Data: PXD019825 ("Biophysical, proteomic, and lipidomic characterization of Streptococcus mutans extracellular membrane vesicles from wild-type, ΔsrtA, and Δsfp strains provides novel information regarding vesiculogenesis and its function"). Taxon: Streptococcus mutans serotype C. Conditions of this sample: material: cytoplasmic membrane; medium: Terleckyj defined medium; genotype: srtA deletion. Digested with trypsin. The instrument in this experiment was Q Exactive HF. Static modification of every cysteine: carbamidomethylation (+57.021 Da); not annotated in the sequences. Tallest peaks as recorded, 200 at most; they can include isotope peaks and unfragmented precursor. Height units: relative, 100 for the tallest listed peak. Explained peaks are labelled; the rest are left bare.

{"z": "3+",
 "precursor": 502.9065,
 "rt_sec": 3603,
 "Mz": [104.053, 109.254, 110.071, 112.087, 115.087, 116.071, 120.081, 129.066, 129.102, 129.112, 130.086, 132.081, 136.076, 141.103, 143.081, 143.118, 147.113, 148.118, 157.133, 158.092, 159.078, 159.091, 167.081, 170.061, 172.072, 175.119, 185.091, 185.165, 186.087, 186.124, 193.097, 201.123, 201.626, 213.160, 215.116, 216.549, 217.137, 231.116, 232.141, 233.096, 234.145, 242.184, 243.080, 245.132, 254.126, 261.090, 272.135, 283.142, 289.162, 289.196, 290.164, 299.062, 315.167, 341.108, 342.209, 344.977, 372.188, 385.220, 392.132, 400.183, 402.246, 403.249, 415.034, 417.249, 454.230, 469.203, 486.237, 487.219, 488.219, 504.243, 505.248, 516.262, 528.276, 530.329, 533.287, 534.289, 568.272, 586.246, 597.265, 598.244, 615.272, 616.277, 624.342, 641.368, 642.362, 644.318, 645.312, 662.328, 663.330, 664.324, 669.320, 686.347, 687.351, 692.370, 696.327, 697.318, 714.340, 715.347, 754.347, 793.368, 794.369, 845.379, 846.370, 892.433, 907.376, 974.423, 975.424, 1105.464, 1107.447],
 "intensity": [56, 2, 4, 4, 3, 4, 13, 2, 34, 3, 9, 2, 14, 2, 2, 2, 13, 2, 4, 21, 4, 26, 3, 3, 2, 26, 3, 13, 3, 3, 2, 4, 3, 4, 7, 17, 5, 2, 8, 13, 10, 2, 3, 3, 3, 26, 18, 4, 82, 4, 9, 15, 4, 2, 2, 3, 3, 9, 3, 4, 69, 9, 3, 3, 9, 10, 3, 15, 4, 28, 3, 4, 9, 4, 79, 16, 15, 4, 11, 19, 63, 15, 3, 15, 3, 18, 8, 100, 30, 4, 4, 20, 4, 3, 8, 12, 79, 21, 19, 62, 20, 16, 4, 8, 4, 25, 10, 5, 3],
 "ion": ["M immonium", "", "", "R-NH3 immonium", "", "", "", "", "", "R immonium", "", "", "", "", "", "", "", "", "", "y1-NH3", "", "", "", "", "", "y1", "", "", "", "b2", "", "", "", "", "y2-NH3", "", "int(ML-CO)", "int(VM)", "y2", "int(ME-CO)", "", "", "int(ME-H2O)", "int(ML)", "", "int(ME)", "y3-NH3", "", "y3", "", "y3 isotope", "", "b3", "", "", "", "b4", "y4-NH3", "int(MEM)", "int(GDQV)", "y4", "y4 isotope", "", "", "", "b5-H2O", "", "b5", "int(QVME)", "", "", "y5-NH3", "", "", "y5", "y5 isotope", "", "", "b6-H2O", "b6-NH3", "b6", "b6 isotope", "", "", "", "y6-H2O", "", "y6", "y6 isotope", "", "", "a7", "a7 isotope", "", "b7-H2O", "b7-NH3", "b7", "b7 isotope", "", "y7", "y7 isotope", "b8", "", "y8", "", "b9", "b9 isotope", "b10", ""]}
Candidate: KGEGDQVMEMLGGR
Conf.: very high, 99%
Precursor mass error: +0.7 ppm; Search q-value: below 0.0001; From protein: GMP synthase [glutamine-hydrolyzing] (guaA, Q8DU81); Taxon: Streptococcus mutans; Measured neutral mass: 1505.698 Da; Order not fixed by the main ion series: K1-G2